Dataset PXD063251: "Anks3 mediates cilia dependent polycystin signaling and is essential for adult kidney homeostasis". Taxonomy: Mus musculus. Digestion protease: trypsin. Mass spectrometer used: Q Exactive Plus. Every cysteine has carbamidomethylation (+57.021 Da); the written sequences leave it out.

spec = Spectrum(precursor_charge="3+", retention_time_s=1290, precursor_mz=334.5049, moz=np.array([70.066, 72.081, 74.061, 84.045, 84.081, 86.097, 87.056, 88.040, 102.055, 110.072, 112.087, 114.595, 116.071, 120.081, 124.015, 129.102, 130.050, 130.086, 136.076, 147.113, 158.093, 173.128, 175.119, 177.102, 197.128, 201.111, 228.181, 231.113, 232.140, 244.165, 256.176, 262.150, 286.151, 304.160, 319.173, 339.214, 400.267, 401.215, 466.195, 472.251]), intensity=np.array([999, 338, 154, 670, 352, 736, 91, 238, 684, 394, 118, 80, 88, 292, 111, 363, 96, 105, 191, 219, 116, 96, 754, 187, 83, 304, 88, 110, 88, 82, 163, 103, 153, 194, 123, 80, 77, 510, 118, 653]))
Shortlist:
1. RVTDEPER - confident
Mods: none
Molecular formula: C40H68N14O16
Theoretical neutral mass: 1000.4938 Da
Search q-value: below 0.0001
Source protein: MAP/microtubule affinity-regulating kinase 4 (Mark4, Q8CIP4)
Taxon: Mus musculus
Measured neutral mass: 1000.493 Da
Fragment ions:
70.066 P immonium
175.119 y1
102.055 E immonium
84.045 E-H2O immonium
472.251 b4
401.215 y3
72.081 V immonium
201.111 y3(2+)
120.081 b2-NH3(2+)
88.040 D immonium
304.160 y2
256.176 b2
74.061 T immonium
286.151 y2-H2O
112.087 R-NH3 immonium
158.093 y1-NH3
228.181 a2
339.214 b3-H2O